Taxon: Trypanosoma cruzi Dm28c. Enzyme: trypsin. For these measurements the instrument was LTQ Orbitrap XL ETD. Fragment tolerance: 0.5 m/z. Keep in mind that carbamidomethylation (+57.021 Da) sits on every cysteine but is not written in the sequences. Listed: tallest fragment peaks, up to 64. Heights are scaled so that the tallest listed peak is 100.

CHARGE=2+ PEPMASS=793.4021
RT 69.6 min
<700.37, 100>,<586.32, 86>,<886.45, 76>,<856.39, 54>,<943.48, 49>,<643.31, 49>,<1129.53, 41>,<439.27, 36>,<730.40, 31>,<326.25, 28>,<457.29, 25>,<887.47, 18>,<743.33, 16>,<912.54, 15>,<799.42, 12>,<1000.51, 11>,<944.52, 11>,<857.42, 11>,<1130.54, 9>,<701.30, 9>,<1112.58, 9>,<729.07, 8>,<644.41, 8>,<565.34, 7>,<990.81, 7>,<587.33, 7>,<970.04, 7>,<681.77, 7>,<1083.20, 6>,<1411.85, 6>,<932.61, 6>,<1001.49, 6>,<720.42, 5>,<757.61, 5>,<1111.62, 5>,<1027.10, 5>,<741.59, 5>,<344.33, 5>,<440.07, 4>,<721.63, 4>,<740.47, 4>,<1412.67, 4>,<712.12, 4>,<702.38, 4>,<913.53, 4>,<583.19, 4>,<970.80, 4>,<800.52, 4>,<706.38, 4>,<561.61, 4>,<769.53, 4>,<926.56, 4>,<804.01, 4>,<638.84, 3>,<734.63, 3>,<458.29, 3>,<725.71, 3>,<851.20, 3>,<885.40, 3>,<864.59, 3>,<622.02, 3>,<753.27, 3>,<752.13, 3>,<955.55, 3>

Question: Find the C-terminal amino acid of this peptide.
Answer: The residue is arginine (R).

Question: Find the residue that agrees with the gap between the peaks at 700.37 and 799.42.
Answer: The spacing of 99.05 matches valine (V), whose residue mass is 99.07.

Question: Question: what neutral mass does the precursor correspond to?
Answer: 1584.790 Da, the result of (m/z minus 1.00728) times 2.

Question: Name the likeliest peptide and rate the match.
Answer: [Acetyl]-SLTLWSGVNPENAR
Probability correct: 0.99

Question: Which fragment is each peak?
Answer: 326.25 b3-18; 344.33 b3; 439.27 b4-18; 440.07 b4-18+i; 457.29 b4; 458.29 b4+i; 565.34 y10^2; 586.32 y5; 587.33 y5+i; 622.02 y11^2; 643.31 b5; 644.41 b5+i; 700.37 y6; 701.30 y6+i; 729.07 y13^2; 730.40 b6; 769.53 b7-18; 799.42 y7; 800.52 y7+i; 856.39 y8; 857.42 y8+i; 886.45 b8; 887.47 b8+i; 943.48 y9; 944.52 y9+i; 1000.51 b9; 1001.49 b9+i; 1111.62 y10-18; 1112.58 y10-17; 1129.53 y10; 1130.54 y10+i

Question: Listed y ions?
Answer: y5, y6, y7, y8, y9, y10, y11 and y13.

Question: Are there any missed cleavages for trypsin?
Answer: Missed cleavages: none.

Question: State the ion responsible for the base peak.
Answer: m/z 700.37 corresponds to y6, i.e. the last 6 residues (NPENAR), charge 1+.

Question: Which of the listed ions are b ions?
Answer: b3, b4, b5, b6, b8 and b9.